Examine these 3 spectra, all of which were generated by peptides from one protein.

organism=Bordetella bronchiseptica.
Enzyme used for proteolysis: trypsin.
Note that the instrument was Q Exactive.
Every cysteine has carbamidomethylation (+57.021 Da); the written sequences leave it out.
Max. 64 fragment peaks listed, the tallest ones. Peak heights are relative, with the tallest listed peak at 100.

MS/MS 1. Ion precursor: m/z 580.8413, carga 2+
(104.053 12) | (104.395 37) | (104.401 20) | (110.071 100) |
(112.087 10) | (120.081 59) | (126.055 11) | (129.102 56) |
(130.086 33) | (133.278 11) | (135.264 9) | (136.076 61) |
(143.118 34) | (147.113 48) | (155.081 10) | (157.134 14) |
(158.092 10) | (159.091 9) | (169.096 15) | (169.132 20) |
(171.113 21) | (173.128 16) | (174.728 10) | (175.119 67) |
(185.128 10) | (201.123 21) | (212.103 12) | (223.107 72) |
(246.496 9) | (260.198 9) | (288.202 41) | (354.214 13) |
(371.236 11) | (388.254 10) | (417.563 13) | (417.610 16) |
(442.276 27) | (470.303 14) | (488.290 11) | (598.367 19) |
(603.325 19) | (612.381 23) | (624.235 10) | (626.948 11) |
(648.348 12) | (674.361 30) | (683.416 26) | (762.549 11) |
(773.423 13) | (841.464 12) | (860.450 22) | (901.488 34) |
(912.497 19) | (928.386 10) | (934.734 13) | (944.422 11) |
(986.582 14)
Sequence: RALFDAVAGLK
How sure: 99%
Lower-ranked matches: none close
Labelled peaks: 112.09 is Imm-R-17, 120.08 is Imm-F, 129.10 is y1-18, 130.09 is y1-17, 147.11 is y1, 260.20 is y2, 388.25 is y4, 603.33 is b5, 674.36 is b6, 773.42 is b7, 901.49 is b9

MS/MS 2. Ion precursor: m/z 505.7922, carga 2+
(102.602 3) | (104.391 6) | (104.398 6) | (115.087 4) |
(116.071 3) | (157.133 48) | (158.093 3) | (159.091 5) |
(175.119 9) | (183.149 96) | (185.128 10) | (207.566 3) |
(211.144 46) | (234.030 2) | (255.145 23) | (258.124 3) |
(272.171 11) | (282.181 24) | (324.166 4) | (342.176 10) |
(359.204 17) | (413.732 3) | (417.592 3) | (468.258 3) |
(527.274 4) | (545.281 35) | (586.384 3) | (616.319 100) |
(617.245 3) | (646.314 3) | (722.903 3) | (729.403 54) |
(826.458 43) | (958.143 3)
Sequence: ALPLAWSPR
How sure: 99%
Lower-ranked matches: none close
Labelled peaks: 157.13 is a2, 158.09 is y1-17, 159.09 is Imm-W, 175.12 is y1, 183.15 is internal LP-28, 185.13 is b2, 211.14 is internal LP, 255.15 is y2-17, 258.12 is internal AW, 272.17 is y2, 282.18 is b3, 342.18 is y3-17, 359.20 is y3, 413.73 is y7^2, 468.26 is internal PLAW, 527.27 is y4-18, 545.28 is y4, 616.32 is y5, 729.40 is y6, 826.46 is y7

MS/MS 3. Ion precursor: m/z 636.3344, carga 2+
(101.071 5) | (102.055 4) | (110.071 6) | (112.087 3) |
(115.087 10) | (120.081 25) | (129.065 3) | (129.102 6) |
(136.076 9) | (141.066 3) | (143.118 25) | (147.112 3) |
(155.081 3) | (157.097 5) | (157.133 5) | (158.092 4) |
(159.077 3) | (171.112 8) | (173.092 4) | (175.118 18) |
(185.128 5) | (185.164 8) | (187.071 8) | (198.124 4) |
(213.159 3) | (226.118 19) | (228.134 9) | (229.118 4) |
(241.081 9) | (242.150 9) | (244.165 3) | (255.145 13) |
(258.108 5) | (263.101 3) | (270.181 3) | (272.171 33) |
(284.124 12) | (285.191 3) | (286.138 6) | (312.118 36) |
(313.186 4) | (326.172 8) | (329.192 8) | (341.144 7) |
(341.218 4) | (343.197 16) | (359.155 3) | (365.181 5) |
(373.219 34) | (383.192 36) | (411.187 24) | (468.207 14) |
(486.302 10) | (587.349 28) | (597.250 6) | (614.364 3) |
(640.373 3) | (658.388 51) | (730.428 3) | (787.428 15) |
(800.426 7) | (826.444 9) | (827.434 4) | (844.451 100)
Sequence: QEAVGEATLTPR
How sure: 99%
Lower-ranked matches: none close
Labelled peaks: 101.07 is a1, 102.06 is Imm-E, 112.09 is Imm-R-17, 129.10 is internal VG-28, 143.12 is internal AV-28, 155.08 is internal AT-18, 157.10 is internal VG, 158.09 is y1-17, 159.08 is internal GE-28, 171.11 is internal AV, 173.09 is internal AT, 175.12 is y1, 187.07 is internal GE, 228.13 is internal AVG, 241.08 is b2-17, 255.15 is y2-17, 258.11 is b2, 272.17 is y2, 286.14 is internal VGE, 312.12 is b3-17, 359.16 is internal GEAT, 373.22 is y3, 411.19 is b4-17, 468.21 is b5-17, 486.30 is y4, 587.35 is y5, 597.25 is b6-17, 640.37 is y6-18, 658.39 is y6, 787.43 is y7, 826.44 is y8-18, 844.45 is y8

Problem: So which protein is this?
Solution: Glycoside hydrolase, family 31 (L490_3987, A0ABR4RAW1).

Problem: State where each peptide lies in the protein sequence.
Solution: QEAVGEATLTPR (6-17), ALPLAWSPR (113-121), RALFDAVAGLK (367-377).

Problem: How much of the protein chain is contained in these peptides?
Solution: 32 of 671 amino acid residues (5%).